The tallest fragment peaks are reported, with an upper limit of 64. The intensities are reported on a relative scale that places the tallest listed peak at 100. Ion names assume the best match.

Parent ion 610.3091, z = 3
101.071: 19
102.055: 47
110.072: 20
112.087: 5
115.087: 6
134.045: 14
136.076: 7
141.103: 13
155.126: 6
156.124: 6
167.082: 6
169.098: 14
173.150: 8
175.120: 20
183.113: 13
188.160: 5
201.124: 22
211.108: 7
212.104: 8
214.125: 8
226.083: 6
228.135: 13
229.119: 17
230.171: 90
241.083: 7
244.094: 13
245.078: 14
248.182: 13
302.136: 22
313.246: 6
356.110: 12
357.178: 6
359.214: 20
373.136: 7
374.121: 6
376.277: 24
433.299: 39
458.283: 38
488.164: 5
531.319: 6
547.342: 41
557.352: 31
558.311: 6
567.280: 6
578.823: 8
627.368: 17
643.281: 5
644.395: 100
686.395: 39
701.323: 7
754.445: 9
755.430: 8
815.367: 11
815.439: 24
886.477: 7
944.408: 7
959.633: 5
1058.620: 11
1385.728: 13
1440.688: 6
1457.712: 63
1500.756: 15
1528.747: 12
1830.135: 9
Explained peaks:
376.277 y_1
433.299 y_2
547.342 y_3
644.395 y_4
229.119 b_2
627.368 y_4-NH3
755.430 y_5-NH3
211.108 b_2-H2O
567.280 b_5-H2O
102.055 a_1
201.124 a_2
356.110 EED-H2O internal
357.178 LNE internal
373.136 NEE internal
374.121 EED internal
488.164 NEED internal
101.071 imm Q
230.171 whole tag
Putative peptide: EVLNEEDEVQPNGK[+229.1629]
Certainty: high
Not ruled out: none found
Precursor mass error: +0.1 ppm; Share of listed intensity explained: 44%; Bonds covered: 5 of 13; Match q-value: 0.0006; Protein match: Fatty acid CoA ligase Acsl3 (ACSL3, O95573); Location: 109-122; Organism: Homo sapiens

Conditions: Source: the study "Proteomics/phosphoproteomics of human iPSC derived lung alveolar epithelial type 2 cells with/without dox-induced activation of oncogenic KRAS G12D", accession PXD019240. Sample organism: Homo sapiens. Sample conditions: strain: iPSC line with NKX2-1 GFP and SFTPC tdTomato reporters; material: iPSC-derived alveolar epithelial type 2 cells; genotype: doxycycline-inducible KRAS G12D in AAVS1; extract: whole proteome; tmt mix: doxycycline vs vehicle. Digest: trypsin. MS/MS acquired on Q Exactive HF-X. Fragment m/z values are singly charged equivalents where a charge could be assigned, and as recorded otherwise.